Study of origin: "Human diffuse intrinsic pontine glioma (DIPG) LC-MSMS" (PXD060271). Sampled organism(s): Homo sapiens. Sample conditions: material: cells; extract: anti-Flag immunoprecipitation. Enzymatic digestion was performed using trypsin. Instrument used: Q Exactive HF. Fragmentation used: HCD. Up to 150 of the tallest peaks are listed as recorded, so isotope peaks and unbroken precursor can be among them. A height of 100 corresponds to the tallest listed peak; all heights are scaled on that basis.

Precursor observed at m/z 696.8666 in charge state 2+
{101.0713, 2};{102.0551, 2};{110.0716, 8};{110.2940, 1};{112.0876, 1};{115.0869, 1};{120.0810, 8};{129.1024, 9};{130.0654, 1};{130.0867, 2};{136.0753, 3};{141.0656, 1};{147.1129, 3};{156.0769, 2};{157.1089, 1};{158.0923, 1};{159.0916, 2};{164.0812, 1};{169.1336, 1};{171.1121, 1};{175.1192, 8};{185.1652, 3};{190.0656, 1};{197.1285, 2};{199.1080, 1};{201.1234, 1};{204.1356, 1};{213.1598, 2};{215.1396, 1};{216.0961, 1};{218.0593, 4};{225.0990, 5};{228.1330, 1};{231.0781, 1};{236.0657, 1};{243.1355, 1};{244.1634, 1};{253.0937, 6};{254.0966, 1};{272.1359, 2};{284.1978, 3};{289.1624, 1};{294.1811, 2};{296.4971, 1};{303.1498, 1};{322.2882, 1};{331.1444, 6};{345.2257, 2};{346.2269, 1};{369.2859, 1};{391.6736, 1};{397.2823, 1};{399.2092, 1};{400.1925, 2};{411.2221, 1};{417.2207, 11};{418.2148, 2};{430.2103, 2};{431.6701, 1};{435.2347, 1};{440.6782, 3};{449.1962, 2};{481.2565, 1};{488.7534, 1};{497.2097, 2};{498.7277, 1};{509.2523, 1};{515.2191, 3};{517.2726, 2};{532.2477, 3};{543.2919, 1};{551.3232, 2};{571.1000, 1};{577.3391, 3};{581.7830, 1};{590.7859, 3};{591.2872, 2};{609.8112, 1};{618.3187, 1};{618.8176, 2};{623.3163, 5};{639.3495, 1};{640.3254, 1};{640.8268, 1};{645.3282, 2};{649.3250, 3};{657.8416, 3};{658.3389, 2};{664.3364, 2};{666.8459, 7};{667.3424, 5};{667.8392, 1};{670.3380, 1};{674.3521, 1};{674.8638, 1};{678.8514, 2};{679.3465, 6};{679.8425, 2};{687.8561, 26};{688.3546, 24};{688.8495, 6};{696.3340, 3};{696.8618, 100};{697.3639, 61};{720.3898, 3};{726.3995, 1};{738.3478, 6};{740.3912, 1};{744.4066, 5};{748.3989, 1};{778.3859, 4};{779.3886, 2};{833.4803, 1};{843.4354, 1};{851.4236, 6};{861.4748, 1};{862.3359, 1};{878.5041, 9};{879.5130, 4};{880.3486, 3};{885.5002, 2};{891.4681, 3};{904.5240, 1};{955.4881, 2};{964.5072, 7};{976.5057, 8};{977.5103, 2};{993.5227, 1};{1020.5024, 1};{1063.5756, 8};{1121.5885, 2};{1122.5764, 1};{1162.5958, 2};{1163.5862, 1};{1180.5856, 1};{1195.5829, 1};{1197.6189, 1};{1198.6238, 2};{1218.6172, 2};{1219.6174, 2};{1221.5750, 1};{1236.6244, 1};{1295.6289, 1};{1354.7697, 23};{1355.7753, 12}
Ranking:
1) LVAIVDVIDQNR, carrying a potassium ion in place of a proton (+37.956 Da) at an undetermined site (confidence 90%)
Species: Homo sapiens
Labelled peaks:
- 696.86: parent++
- 697.36: parent++ isotope
- 687.86: parent-H2O++
- 688.35: parent-H2O++ isotope
- 417.22: y_3
- 976.51: b_9
- 175.12: y_1
- 744.41: y_6
- 515.22: y_4-NH3
- 649.33: b_6
- 284.20: b_3
- 185.17: a_2
- 532.25: y_4
- 440.68: y_7-NH3++
- 590.79: y_10++
- 880.35: y_7-NH3
- 213.16: b_2
- 101.07: Q immonium
- 400.19: y_3-NH3
- 272.14: y_2-NH3
- 1218.62: b_11
- 977.51: b_9 isotope
- 449.20: y_7++
- 645.33: y_5
- 591.29: y_10++ isotope
- 1219.62: b_11 isotope
- 748.40: b_7
- 640.33: y_11++
- 112.09: R-NH3 immonium
- 397.28: b_4
- 498.73: y_8++
- 1180.59: y_10
- 157.11: y_1-H2O
- 369.29: a_4
- 399.21: y_3-H2O
- 861.47: b_8
- 289.16: y_2
- 726.40: y_6-H2O
- 640.83: y_11++ isotope
- 158.09: y_1-NH3
- 581.78: y_10-H2O++